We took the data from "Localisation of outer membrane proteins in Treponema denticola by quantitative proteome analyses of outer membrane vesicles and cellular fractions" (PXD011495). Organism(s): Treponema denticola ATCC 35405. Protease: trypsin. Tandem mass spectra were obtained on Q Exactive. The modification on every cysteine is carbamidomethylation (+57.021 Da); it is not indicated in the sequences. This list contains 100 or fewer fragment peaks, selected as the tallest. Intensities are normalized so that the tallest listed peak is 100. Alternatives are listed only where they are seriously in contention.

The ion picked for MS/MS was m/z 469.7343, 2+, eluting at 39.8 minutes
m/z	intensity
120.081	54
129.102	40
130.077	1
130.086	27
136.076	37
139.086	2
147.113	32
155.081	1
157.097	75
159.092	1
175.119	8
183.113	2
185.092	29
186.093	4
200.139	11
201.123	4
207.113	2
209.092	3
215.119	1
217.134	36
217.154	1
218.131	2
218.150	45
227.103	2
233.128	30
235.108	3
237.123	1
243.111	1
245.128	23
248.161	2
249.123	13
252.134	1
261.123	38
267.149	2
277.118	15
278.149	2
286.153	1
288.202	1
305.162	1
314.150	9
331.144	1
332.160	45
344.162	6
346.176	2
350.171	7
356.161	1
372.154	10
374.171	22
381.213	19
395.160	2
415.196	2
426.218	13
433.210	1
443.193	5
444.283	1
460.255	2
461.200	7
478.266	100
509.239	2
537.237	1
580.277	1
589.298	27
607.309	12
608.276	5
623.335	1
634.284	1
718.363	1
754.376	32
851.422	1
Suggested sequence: SPFEPYAK 99%
Mods: none
Elemental formula: C45H63N9O13
Precursor mass error: -0.5 ppm
Intensity explained: 92%
Cleavages seen: 7 of 7
From protein: Hemin-binding protein B (hbpB, Q73L11)
Protein positions: 222-229
Organism: Treponema denticola
Stretches of unproven order: none
Fragment matches: 120.081 imm(F), 129.102 y(1)-H2O, 130.086 y(1)-NH3, 136.076 imm(Y), 147.113 y(1), 157.097 a(2), 185.092 b(2), 186.093 b(2) M+1, 200.139 y(2)-H2O, 201.123 y(2)-NH3, 207.113 internal YA-CO, 209.092 internal EP-H2O, 217.134 internal PF-CO, 218.150 y(2), 227.103 internal EP, 233.128 internal PY-CO, 235.108 internal YA, 245.128 internal PF, 249.123 internal FE-CO, 261.123 internal PY, 277.118 internal FE, 314.150 b(3)-H2O, 332.160 b(3), 356.161 internal PFE-H2O, 374.171 internal PFE, 381.213 y(3), 426.218 y(7) 2+, 433.210 a(4), 443.193 b(4)-H2O, 460.255 y(4)-H2O, 461.200 b(4), 478.266 y(4), 537.237 internal FEPY, 589.298 y(5)-H2O, 607.309 y(5), 634.284 internal PFEPY, 754.376 y(6), 851.422 y(7)